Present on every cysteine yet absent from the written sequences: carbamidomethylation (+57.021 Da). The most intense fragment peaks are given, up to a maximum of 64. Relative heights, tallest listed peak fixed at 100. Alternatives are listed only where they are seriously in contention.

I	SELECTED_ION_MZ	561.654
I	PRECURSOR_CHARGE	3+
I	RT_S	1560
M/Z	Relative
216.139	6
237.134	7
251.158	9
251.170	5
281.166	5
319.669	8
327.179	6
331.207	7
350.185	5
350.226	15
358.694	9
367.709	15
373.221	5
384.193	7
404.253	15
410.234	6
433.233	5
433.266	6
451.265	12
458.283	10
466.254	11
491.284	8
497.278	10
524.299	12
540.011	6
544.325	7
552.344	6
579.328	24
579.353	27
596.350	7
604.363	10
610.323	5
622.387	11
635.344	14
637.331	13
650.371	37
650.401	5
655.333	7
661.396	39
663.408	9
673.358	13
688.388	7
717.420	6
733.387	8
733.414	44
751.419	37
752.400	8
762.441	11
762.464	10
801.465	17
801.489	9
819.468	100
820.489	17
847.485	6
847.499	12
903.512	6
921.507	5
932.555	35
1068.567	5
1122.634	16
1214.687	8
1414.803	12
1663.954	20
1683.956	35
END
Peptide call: IHVTQATLGTGLSKEK
Probability correct: 99%
Chemical formula: C73H127N21O24
Monoisotopic mass: 1681.9363 Da
Cleavages seen: 11 of 15
Precursor neutral mass: 1681.940 Da
Order not shown by the fragments: I1-V3, K14-K16
Identified fragments: 237.134 = int(HV); 281.166 = b5-H2O²⁺; 350.226 = b3; 404.253 = y3; 410.234 = y8²⁺; 433.266 = b4-H2O; 451.265 = b4; 491.284 = y4; 579.328 = b5; 604.363 = y5; 650.371 = b6; 661.396 = y6; 733.387 = b7-H2O; 751.419 = b7; 762.441 = y7; 801.465 = y8-H2O; 819.468 = y8; 847.485 = b8-NH3; 903.512 = b9-H2O; 921.507 = b9; 932.555 = y9; 1214.687 = y12-H2O; 1414.803 = y14-H2O

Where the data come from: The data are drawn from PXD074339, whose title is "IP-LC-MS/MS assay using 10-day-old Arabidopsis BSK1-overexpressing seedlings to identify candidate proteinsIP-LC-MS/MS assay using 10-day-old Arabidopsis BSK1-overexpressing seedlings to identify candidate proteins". The sample was prepared from Arabidopsis thaliana. Experimental condition: material: seedlings; time: 10 days; extract: anti-GFP immunoprecipitation. The digest was prepared with trypsin. Mass spectrometer: timsTOF Pro. Fragmentation method: CID.